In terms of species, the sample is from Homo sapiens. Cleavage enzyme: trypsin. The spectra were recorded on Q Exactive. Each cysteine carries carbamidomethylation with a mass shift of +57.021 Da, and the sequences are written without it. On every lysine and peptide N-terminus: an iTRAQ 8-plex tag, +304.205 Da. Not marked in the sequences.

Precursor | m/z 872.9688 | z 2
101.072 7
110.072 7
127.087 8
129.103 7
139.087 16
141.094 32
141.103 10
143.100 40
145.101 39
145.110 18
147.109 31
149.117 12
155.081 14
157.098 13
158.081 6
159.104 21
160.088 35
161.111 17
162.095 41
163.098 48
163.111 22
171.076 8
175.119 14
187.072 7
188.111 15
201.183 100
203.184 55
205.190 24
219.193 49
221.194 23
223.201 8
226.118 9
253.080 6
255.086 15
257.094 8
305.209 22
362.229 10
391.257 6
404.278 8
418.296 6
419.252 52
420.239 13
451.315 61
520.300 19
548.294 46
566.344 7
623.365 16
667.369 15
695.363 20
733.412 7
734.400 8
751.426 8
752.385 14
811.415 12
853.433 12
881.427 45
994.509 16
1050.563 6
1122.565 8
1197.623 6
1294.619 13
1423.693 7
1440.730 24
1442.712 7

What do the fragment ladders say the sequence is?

Neutral precursor mass: 1743.923 Da, from m/z 872.9688 at charge 2+.

y ladder, starting at 19.018 for water plus a proton, read from the C-terminus:
y1 451.315: +432.297 = K(+304.21)
y2 566.344: +115.029 = D
y3 623.365: +57.021 = G
y4 751.426: +128.061 = Q
y 1050.563: +299.137 = a stretch of undetermined residues
y 1197.623: +147.060 = F
Intact peptide (MH+) less the final y ion: 547.31 = a gap, perhaps D + Q, or E + N, or G + W, after taking off the terminal +304.21

Stepping through the b ions from the N-terminus, beginning from a proton (1.007):
b1 419.252: +418.245 = N with the terminal +304.21
b2 548.294: +129.042 = E
b3 695.363: +147.069 = F
b4 752.385: +57.022 = G
b5 881.427: +129.042 = E
b6 994.509: +113.082 = L/I
b7 1122.565: +128.056 = Q
b9 1294.619: +172.054 = a gap, perhaps D + G
Step from the last b ion to MH+ less water: 432.30 = K(+304.21)

For the matched peptide, NEFGEIQGDK, the calculated mass is 1743.925 Da. These steps cannot tell L from I.

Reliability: very high
Peaks accounted for: y1 (451.315); y2 (566.344); y3 (623.365); y4 (751.426); y7 (1050.563); y8 (1197.623); b1 (419.252); b2 (548.294); b3 (695.363); b4 (752.385); b5 (881.427); b6 (994.509); b7 (1122.565); b9 (1294.619); y4-H2O (733.412); y4-NH3 (734.400); a1 (391.257); a2 (520.300); a3 (667.369); a5 (853.433); imm(Q) (101.072); tag ion (305.209)